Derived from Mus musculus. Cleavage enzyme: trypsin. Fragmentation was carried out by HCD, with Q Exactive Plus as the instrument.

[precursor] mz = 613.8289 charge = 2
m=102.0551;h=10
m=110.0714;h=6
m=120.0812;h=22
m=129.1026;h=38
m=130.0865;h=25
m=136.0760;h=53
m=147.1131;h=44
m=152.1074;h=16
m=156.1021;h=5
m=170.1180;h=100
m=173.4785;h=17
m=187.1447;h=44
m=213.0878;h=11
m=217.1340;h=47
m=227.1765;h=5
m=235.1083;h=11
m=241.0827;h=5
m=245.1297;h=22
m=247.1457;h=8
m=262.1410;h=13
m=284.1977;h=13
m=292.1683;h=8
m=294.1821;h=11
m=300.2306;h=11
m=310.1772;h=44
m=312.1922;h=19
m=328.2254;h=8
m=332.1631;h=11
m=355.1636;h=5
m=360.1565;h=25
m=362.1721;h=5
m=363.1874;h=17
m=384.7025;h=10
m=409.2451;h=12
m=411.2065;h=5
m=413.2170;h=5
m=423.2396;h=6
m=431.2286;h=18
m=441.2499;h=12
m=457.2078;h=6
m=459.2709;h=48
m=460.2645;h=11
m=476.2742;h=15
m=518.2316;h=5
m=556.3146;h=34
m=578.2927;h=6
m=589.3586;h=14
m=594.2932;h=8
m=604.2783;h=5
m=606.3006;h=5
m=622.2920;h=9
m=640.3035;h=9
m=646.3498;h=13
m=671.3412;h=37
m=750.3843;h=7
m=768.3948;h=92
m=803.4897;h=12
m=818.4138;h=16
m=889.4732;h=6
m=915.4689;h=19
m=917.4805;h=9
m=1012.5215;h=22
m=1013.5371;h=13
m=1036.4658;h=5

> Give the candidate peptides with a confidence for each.
K[hydroxyisobutyryl]PFPDFVYK [90%]

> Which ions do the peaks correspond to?
| m/z | ion |
|---|---|
| 147.11 | y1 |
| 310.18 | y2 |
| 409.25 | y3 |
| 768.39 | y6 |
| 384.70 | y6²⁺ |
| 915.47 | y7 |
| 1012.52 | y8 |
| 312.19 | b2 |
| 556.31 | b4 |
| 671.34 | b5 |
| 818.41 | b6 |
| 917.48 | b7 |
| 129.10 | y1-H2O |
| 130.09 | y1-NH3 |
| 292.17 | y2-H2O |
| 750.38 | y6-H2O |
| 294.18 | b2-H2O |
| 441.25 | b3-H2O |
| 187.14 | a1 |
| 284.20 | a2 |
| 213.09 | internal PD |
| 217.13 | internal PF-CO |
| 245.13 | internal PF |
| 247.15 | internal FV |
| 360.16 | internal FPD |
| 362.17 | internal DFV |
| 457.21 | internal PFPD |
| 604.28 | internal PFPDF |
| 622.29 | internal PDFVY |
| 120.08 | imm(F) |
| 136.08 | imm(Y) |

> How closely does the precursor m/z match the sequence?
With a calculated m/z of 613.8264, the error comes to +4.0 ppm.

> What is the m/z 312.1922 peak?
The ion b2 accounts for m/z 312.1922: the first 2 residues (KP), charge 1+.